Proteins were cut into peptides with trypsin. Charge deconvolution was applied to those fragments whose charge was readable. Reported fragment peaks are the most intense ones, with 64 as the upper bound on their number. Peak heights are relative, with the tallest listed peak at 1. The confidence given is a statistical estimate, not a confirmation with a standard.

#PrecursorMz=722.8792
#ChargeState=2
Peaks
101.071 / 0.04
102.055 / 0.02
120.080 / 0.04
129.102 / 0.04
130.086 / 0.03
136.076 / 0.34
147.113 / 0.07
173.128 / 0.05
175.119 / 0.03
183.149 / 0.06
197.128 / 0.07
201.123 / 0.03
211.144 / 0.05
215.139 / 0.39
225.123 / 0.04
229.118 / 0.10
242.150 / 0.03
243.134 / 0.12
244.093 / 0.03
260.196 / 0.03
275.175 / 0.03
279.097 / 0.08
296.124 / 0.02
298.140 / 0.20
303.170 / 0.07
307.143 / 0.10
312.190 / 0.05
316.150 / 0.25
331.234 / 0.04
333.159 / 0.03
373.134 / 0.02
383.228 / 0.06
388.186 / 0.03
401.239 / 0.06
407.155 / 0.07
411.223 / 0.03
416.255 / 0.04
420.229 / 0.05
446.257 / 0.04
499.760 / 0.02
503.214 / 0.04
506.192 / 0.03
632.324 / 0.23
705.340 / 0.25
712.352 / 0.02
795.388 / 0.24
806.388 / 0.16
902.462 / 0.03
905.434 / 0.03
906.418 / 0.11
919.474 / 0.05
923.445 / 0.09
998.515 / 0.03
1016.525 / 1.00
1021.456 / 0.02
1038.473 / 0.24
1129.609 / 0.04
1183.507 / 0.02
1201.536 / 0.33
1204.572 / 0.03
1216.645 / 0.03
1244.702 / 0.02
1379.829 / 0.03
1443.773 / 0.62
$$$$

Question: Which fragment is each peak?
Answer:
147.113,y1
705.340,y7
806.388,y8
919.474,y9
1016.525,y10
1129.609,y11
1216.645,y12
229.118,b2
316.150,b3
129.102,y1-H2O
130.086,y1-NH3
998.515,y10-H2O
499.760,y10-H2O²⁺
298.140,b3-H2O
411.223,b4-H2O
201.123,a2
312.190,internal PIT

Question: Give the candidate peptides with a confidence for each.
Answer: LDSLPITPTSDGTK
Probability: 0.99
Close rivals: -

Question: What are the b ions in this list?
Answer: b2 and b3.

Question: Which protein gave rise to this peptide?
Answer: Nuclear pore complex protein Nup214 (NbNup214, W6JJ76), residues 1301 to 1314.

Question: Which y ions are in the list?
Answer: y1, y7, y8, y9, y10, y11 and y12.

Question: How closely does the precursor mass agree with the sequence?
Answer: m/z (calc) = 722.8801; error = -1.3 ppm.